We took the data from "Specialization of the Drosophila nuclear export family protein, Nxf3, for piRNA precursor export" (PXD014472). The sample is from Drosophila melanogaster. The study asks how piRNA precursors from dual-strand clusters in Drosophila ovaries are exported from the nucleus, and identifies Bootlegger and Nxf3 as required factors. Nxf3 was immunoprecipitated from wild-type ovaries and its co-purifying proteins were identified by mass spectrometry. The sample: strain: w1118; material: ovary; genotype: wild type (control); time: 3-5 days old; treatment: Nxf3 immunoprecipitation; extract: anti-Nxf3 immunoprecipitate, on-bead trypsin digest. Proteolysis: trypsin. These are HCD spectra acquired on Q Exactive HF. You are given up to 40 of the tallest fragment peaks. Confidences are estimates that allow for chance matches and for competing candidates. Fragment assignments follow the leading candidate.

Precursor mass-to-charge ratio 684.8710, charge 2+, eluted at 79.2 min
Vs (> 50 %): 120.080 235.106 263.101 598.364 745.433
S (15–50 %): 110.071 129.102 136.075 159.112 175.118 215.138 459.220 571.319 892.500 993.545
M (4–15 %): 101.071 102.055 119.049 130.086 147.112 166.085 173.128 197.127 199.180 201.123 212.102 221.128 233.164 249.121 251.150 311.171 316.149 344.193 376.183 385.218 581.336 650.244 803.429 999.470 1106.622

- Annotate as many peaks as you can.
  175.118 (y1), 598.364 (y5), 745.433 (y6), 892.500 (y7), 993.545 (y8), 1106.622 (y9), 263.101 (b2), 376.183 (b3), 385.218 (y3-NH3), 581.336 (y5-NH3), 459.220 (b4-H2O), 235.106 (a2), 197.127 (internal-PV), 215.138 (internal-LT), 221.128 (internal-TF-CO), 249.121 (internal-TF), 311.171 (internal-PVN), 344.193 (internal-FPV), 120.080 (imm(F))

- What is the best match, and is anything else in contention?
  DFLTFFPVNIR
Confidence: 99%

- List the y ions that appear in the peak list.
  y1, y5, y6, y7, y8 and y9.

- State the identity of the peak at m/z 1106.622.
  m/z 1106.622 represents y9, namely the last 9 residues (LTFFPVNIR), charge 1+.

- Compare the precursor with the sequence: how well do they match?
  theoretical_mz=684.8692; error=+2.7 ppm.

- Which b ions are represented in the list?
  b2 and b3.